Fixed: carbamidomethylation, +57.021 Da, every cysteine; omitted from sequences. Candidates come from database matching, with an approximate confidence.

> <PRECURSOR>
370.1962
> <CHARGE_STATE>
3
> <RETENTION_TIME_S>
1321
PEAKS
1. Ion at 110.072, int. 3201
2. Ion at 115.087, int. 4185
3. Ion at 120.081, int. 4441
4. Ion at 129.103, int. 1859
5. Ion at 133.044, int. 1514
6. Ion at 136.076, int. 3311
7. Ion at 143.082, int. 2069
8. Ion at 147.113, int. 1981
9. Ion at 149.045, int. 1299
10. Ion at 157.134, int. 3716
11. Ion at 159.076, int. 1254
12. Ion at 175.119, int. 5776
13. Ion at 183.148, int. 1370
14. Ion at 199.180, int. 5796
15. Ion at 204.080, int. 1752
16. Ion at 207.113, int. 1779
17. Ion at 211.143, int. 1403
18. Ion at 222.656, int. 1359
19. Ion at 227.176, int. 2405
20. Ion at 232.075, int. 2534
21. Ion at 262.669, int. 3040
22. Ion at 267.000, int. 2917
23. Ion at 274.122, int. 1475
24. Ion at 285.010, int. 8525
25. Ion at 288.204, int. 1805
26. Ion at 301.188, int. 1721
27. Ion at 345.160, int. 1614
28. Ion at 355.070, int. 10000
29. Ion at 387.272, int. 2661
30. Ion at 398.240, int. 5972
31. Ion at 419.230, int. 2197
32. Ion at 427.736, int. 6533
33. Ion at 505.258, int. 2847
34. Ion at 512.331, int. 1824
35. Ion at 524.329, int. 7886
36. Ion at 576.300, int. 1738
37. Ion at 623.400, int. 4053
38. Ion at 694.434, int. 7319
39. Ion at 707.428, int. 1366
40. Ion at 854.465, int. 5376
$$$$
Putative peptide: VSFTDDIRR
Confidence in the match: highly likely, 90%
Modified residues: none | Calculated monoisotopic mass: 1107.5673 Da | Precursor error: -0.5 ppm | Matched intensity: 11% | Cleavages seen: 3 of 8 | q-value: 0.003 | Protein match: Transmembrane protease serine (TMPRSS11A, E1BQ07) | Protein's organism: Bos taurus | Precursor neutral mass: 1107.567 Da | Residues the ladder does not order: S2-D6, I7-R8
Annotation:
- 175.119: y1
- 120.081: immonium F
- 505.258: y8^2+
- 222.656: y3^2+
Likely interfering peptide: AALCAVHVIR (3+, m/z 370.55): b2 143.082, y2 288.204, y3 387.272, y4 524.329, y5 623.400, y6 694.434, y7 854.465

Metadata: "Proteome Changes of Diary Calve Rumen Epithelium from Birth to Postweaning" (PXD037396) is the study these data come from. In terms of species, the sample is from Bos taurus. Experimental condition: strain: Holstein; material: rumen epithelium. Digestion was done with trypsin. Measured on Q Exactive HF (HCD).